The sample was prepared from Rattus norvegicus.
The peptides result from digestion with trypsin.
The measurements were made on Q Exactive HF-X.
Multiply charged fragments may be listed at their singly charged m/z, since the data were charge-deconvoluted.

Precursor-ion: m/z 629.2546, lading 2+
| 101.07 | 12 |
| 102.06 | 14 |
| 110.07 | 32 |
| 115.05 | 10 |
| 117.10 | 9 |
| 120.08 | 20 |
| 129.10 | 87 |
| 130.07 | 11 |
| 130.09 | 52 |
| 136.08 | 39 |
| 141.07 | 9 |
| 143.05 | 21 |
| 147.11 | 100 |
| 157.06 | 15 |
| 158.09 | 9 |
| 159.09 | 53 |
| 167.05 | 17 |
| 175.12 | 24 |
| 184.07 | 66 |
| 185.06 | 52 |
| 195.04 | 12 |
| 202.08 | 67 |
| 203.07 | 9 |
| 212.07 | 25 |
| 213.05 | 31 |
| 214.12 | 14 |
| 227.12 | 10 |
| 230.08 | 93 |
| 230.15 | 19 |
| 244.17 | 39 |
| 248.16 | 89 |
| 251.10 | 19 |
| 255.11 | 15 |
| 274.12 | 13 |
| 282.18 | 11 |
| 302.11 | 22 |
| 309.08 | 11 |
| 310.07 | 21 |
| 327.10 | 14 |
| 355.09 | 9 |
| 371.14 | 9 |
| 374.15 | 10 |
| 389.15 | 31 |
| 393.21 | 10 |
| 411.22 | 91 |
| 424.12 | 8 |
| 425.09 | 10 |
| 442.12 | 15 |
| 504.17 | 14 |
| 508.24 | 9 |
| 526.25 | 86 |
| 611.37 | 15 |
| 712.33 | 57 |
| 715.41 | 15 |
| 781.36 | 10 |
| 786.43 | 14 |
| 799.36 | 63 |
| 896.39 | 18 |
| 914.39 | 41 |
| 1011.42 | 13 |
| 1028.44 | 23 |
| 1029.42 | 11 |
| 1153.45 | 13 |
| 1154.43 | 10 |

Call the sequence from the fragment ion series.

Precursor at m/z 629.2546 and 2+, hence neutral mass 1256.495 Da.

y ladder as read from the C-terminus, with water plus a proton (19.018) as the base:
y1 147.11: +128.09 = K
y2 248.16: +101.05 = T
y3 411.22: +163.06 = Y
y4 526.25: +115.03 = D
y5 712.33: +186.08 = W
y6 799.36: +87.03 = S
y7 914.39: +115.03 = D
y8 1028.44: +114.05 = N
Remainder from the last y ion to MH+: 229.06 = possibly D + N

Combined: (229.06 Da)NDSWDYTK. These steps give only the mass of each gap.

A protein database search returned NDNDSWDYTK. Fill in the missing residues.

- ND: calculated 229.070, observed 229.06
Peptide mass: 1256.495 Da (calculated).

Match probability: 0.99
Ions assigned:
m/z 129.10: y1-H2O
m/z 130.09: y1-NH3
m/z 136.08: Y immonium
m/z 147.11: y1
m/z 159.09: W immonium
m/z 202.08: a2
m/z 212.07: b2-H2O
m/z 213.05: b2-NH3
m/z 230.08: b2
m/z 230.15: y2-H2O
m/z 248.16: y2
m/z 302.11: int. WD
m/z 327.10: b3-NH3
m/z 371.14: int. DSW-H2O
m/z 389.15: int. DSW
m/z 393.21: y3-H2O
m/z 411.22: y3
m/z 442.12: b4-NH3
m/z 504.17: int. DSWD
m/z 508.24: y4-H2O
m/z 526.25: y4
m/z 712.33: y5
m/z 781.36: y6-H2O
m/z 799.36: y6
m/z 896.39: y7-H2O
m/z 914.39: y7
m/z 1011.42: y8-NH3
m/z 1028.44: y8